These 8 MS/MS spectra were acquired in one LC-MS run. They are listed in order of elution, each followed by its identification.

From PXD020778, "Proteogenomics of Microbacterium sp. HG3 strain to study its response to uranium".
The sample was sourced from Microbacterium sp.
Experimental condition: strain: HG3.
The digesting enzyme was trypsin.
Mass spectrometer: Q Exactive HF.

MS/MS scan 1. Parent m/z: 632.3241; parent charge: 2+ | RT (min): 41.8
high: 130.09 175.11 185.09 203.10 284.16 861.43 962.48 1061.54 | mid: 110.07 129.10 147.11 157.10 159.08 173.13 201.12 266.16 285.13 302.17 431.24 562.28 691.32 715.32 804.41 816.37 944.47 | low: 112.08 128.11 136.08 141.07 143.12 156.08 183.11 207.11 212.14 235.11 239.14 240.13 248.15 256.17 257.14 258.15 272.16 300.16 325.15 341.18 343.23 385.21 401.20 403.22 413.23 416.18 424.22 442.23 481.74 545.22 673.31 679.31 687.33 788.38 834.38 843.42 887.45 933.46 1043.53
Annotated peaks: y1 +K = 147.11 | y3 +FH = 431.24 | y4 +M = 562.28 | y5 +E = 691.32 | y6 +I = 804.41 | y7 +G = 861.43 | y8 +T = 962.48 | y8 2+ = 481.74 | y9 +V = 1061.54 | b2 +TT = 203.10 | b3 +V = 302.17 | b4 +T = 403.22 | y1-H2O = 129.10 | y1-NH3 = 130.09 | y2-H2O = 266.16 | y3-H2O = 413.23 | y5-H2O = 673.31 | y7-H2O = 843.42 | y8-H2O = 944.47 | y9-H2O = 1043.53 | b2-H2O = 185.09 | b4-H2O = 385.21 | b5-H2O = 442.23 | a2 = 175.11 | int(TG-H2O) = 141.07 | int(TG) = 159.08 | int(TV-CO) = 173.13 | int(TV-H2O) = 183.11 | int(TV) = 201.12 | int(VTG-H2O) = 240.13 | int(VTG) = 258.15 | int(TGI) = 272.16 | int(FH) = 285.13 | int(GIE) = 300.16 | int(TGIE) = 401.20 | int(MFH) = 416.18 | int(EMFH) = 545.22 | immonium H = 110.07
Best candidate: TTVTGIEMFHK
Confidence: 0.99

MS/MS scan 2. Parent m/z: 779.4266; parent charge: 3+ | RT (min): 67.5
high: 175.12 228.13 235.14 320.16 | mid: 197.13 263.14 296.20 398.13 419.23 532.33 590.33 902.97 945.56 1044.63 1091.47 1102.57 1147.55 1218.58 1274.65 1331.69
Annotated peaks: y1 +R = 175.12 | y9 = 1102.57 | y17 2+ = 902.97 | b2 +YV = 263.14 | b3 +G = 320.16 | b4 +V = 419.23 | a2 = 235.14 | int(PV) = 197.13 | int(PVV) = 296.20
Best candidate: YVGVLPVVVHGGGPQISNM[+15.9949]LQR
Confidence: 0.90

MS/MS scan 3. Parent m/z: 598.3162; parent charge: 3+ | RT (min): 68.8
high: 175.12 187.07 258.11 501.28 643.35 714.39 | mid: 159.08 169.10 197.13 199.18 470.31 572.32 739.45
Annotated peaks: y1 +R = 175.12 | y5 = 501.28 | y6 +A = 572.32 | y7 +A = 643.35 | y8 +A = 714.39 | b2 +DA = 187.07 | b3 +A = 258.11 | a2 = 159.08 | int(PA) = 169.10
Best candidate: DAALNPAAAAAAAAAAPASAR
Confidence: 0.90

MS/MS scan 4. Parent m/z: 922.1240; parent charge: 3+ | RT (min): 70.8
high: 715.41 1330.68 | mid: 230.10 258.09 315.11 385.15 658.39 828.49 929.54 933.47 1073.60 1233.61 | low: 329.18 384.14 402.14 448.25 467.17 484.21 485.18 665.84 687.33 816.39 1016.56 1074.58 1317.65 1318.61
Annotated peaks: y4 = 448.25 | y6 +PI = 658.39 | y7 +G = 715.41 | y8 +I = 828.49 | y9 +T = 929.54 | y10 +S = 1016.56 | y11 +G = 1073.60 | y12 +C[+57.0215] = 1233.61 | y13 +P = 1330.68 | y13 2+ = 665.84 | b4 = 329.18 | b7 +TQE = 687.33 | b9 +FV = 933.47 | b8-H2O = 816.39 | b13-NH3 = 1318.61 | int(PC[+57.0215]-CO) = 230.10 | int(PC[+57.0215]) = 258.09 | int(PC[+57.0215]G) = 315.11 | int(PC[+57.0215]GS) = 402.14
Best candidate: AGVTTQEFVSNNSVPC[+57.0215]GSTIGPITATR
Confidence: 0.90

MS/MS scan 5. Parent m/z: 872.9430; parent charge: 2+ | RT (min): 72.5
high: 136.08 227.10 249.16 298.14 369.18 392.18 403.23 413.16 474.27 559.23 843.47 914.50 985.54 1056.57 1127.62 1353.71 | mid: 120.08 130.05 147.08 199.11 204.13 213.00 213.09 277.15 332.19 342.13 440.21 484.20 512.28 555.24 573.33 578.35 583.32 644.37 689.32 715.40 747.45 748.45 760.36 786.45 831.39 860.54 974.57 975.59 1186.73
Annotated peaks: y2 +GK = 204.13 | y3 +Q = 332.19 | y4 +A = 403.23 | y5 +A = 474.27 | y6 +V = 573.33 | y7 +A = 644.37 | y8 +A = 715.40 | y9 +A = 786.45 | y10 +G = 843.47 | y11 +A = 914.50 | y12 +A = 985.54 | y13 +A = 1056.57 | y14 +A = 1127.62 | y16 +PE = 1353.71 | b2 +YL = 277.15 | b3 +D = 392.18 | b6 +PEA = 689.32 | b7 +A = 760.36 | b8 +A = 831.39 | a2 = 249.16 | int(PE-CO) = 199.11 | int(DP) = 213.09 | int(PE) = 227.10 | int(PEA) = 298.14 | int(DPE) = 342.13 | int(PEAA) = 369.18 | int(PEAAA) = 440.21 | immonium Y = 136.08
Best candidate: YLDPEAAAAGAAAVAAQGK
Confidence: 0.90

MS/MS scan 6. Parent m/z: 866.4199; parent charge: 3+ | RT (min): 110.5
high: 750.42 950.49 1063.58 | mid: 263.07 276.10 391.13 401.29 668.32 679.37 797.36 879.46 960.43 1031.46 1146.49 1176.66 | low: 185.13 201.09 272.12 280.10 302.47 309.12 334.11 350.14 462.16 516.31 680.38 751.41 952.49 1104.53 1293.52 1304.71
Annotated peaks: y3 +LIR = 401.29 | y4 +D = 516.31 | y5 +Y = 679.37 | y6 +A = 750.42 | y7 +E = 879.46 | y8 +A = 950.49 | y9 +I = 1063.58 | y10 +L = 1176.66 | y11 +Q = 1304.71 | b6 = 668.32 | b7 +E = 797.36 | b8 +Y = 960.43 | b9 +A = 1031.46 | b10 +D = 1146.49 | b11 +M[+15.9949] = 1293.52 | int(IA) = 185.13 | int(DM[+15.9949]) = 263.07 | int(AEA) = 272.12 | int(M[+15.9949]Q) = 276.10 | int(ADM[+15.9949]) = 334.11 | int(YAD) = 350.14 | int(DM[+15.9949]Q) = 391.13 | int(ADM[+15.9949]Q) = 462.16
Best candidate: M[+15.9949]VHNGIEYADM[+15.9949]QLIAEAYDLIR
Confidence: 0.99

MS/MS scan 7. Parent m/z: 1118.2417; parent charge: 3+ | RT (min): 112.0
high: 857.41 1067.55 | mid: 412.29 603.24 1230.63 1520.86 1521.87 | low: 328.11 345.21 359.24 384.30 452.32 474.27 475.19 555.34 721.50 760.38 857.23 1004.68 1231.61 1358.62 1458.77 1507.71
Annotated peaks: y3 +AIR = 359.24 | y4 +D = 474.27 | y8 = 857.41 | y10 +PI = 1067.55 | b4 = 412.29 | b7 +PVI = 721.50 | b10 +GIL = 1004.68 | b15 = 1520.86 | a4 = 384.30 | int(DPD) = 328.11 | int(PDDFQ) = 603.24 | b15 13C = 1521.87
Best candidate: KLGIPVIGILDTNADPDDFQYPIPGNDDAIR
Confidence: 0.90

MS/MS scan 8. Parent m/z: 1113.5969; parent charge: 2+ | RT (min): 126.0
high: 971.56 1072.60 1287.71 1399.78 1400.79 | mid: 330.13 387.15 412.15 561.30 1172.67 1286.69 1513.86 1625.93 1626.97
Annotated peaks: y5 = 561.30 | y9 = 971.56 | y10 +T = 1072.60 | y12 +DV = 1286.69 | y13 +L = 1399.78 | y15 +LL = 1625.93 | b4 = 387.15 | int(DVD) = 330.13
Best candidate: GDVDDVLLLDVTPLSLGVETR
Confidence: 0.90